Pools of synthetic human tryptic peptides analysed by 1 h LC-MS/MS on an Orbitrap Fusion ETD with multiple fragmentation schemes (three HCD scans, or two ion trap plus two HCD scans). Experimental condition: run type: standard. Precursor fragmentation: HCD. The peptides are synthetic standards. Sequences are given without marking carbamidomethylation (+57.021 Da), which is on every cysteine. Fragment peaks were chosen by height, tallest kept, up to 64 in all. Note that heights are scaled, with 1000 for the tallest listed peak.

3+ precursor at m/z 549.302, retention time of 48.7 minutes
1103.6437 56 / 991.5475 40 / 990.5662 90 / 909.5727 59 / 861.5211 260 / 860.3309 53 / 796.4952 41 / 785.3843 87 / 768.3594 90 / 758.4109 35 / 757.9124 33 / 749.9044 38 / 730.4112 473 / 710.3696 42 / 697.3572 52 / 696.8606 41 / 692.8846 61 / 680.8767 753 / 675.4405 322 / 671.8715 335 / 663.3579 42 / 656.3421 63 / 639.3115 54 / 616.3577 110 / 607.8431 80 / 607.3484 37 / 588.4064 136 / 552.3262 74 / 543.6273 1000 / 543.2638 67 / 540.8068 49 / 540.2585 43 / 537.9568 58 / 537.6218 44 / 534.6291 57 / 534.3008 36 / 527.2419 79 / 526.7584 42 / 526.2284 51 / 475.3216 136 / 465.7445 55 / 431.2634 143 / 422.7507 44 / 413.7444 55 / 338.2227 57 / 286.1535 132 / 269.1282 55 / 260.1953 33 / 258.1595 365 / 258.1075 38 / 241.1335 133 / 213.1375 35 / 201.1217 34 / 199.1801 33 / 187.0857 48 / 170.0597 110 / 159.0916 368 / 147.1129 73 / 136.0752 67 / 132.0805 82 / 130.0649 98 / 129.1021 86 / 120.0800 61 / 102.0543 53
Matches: {"WVEQLEWSLSKLK": "99%"}
Theoretical neutral mass: 1644.8875 Da | Explained intensity: 76% | Precursor neutral mass: 1644.884 Da | Order not fixed by the main ion series: S10-K11
Ion assignments: 102.05 = immonium E | 129.10 = y1-H2O+ | 147.11 = y1+ | 159.09 = immonium W | 201.12 = SL internal | 258.11 = EQ internal | 258.16 = a2+ | 260.20 = y2+ | 286.15 = b2+ | 338.22 = y6++ | 422.75 = y7-NH3++ | 431.26 = y7++ | 475.32 = y4+ | 526.23 = b4-NH3+ | 543.26 = b4+ | 543.63 = prec-NH3+++ | 552.33 = y9++ | 588.41 = y5+ | 607.35 = y10-H2O++ | 607.84 = y10-NH3++ | 616.36 = y10++ | 639.31 = b5-NH3+ | 656.34 = b5+ | 671.87 = y11-H2O++ | 675.44 = y6+ | 680.88 = y11++ | 730.41 = y12++ | 768.36 = b6-NH3+ | 785.38 = b6+ | 861.52 = y7+ | 990.57 = y8+ | 1103.64 = y9+